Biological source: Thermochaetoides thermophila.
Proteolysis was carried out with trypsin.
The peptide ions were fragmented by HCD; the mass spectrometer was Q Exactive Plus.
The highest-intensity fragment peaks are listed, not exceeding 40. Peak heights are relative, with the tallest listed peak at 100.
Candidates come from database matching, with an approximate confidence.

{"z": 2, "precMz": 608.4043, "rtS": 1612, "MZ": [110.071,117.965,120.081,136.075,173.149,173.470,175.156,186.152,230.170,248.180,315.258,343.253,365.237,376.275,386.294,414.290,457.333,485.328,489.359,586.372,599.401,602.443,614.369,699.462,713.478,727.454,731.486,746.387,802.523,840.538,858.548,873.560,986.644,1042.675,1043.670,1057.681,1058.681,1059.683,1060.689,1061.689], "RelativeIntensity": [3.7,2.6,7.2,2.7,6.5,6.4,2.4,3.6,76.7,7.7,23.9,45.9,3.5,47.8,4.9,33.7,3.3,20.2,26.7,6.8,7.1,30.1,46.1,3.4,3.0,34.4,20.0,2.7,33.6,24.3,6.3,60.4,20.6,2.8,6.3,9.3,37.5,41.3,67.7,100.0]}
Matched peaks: 376.275 = y1 +K[TMT6plex], 489.359 = y2 +I, 602.443 = y3 +L, 731.486 = y4 +E, 802.523 = y5 +A, 873.560 = y6 +A, 343.253 = b1 +[TMT6plex]-I, 414.290 = b2 +A, 485.328 = b3 +A, 614.369 = b4 +E, 727.454 = b5 +L, 840.538 = b6 +I, 713.478 = y4-18, 315.258 = a1, 386.294 = a2, 457.333 = a3, 586.372 = a4, 699.462 = a5, 599.401 = p-18^2, 230.170 = tag ion
Potential peptides:
* [TMT6plex]-IAAELIK[TMT6plex] (45%)
* [TMT6plex]-IAAELLK[TMT6plex] (30%)
* [TMT6plex]-LAAELLK[TMT6plex] (20%)
Mass alone cannot separate the I and L versions.